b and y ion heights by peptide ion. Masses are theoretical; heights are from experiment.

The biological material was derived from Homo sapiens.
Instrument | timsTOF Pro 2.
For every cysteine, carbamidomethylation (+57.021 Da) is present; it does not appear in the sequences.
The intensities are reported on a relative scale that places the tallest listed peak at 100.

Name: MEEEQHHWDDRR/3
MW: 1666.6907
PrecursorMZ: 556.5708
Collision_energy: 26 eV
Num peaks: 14
261.090 11 b2
331.220 37 y2
374.180 51 y5(2+)
390.133 52 b3
442.710 85 y6(2+)
446.247 39 y3
461.180 35 b7(2+)
511.239 56 y7(2+)
575.268 45 y8(2+)
639.790 100 y9(2+)
647.234 22 b5
704.311 88 y10(2+)
747.353 10 y5
768.832 89 y11(2+)

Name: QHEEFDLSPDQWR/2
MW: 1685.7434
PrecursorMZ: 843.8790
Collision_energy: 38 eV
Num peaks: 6
489.257 32 y3
671.278 62 b5
701.337 100 y5
786.305 27 b6
788.369 81 y6
901.453 27 y7

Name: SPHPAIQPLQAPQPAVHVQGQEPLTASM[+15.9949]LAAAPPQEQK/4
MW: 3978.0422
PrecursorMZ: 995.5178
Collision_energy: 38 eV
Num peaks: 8
404.214 90 y3
629.325 44 y5
726.378 100 y6
731.383 34 b7
797.415 59 y7
868.452 50 y8
939.489 40 y9
941.520 15 b9

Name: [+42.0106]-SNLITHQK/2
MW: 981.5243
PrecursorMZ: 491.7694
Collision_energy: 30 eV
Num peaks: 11
244.093 35 b2
275.171 32 y2
357.177 7 b3
412.230 100 y3
470.261 23 b4
513.278 57 y4
571.309 8 b5
626.362 77 y5
739.446 40 y6
836.426 18 b7
853.489 16 y7

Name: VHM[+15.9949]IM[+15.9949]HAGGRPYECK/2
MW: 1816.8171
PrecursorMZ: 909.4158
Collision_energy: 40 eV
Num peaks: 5
599.249 17 y4
781.348 18 b6
852.403 22 y6
909.407 26 b8
909.425 100 y7

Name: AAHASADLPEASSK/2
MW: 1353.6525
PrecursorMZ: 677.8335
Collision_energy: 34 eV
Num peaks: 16
280.140 100 b3
351.178 83 b4
392.214 32 y4
438.210 97 b5
509.247 71 b6
521.257 83 y5
618.309 41 y6
624.274 64 b7
731.393 55 y7
737.358 32 b8
846.420 41 y8
917.457 15 y9
963.453 17 b10
1004.490 74 y10
1075.527 76 y11
1208.554 15 b13

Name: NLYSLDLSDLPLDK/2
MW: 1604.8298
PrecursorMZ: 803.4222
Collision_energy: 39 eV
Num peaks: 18
228.134 71 b2
262.140 71 y2
375.224 14 y3
391.198 96 b3
472.277 100 y4
478.230 82 b4
585.361 16 y5
700.388 15 y6
706.341 30 b6
787.420 56 y7
819.425 44 b7
900.504 60 y8
906.457 40 b8
1015.531 67 y9
1128.615 34 y10
1134.568 15 b10
1215.647 14 y11
1378.710 14 y12

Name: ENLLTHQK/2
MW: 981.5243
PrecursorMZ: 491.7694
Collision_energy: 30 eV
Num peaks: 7
275.171 27 y2
357.177 38 b3
412.230 71 y3
513.278 100 y4
626.362 55 y5
739.446 16 y6
836.426 8 b7

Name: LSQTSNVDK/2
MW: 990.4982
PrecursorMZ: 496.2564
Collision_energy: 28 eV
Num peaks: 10
262.140 25 y2
329.182 11 b3
361.208 30 y3
430.230 4 b4
475.251 14 y4
562.283 58 y5
631.305 19 b6
663.331 100 y6
791.389 36 y7
878.421 49 y8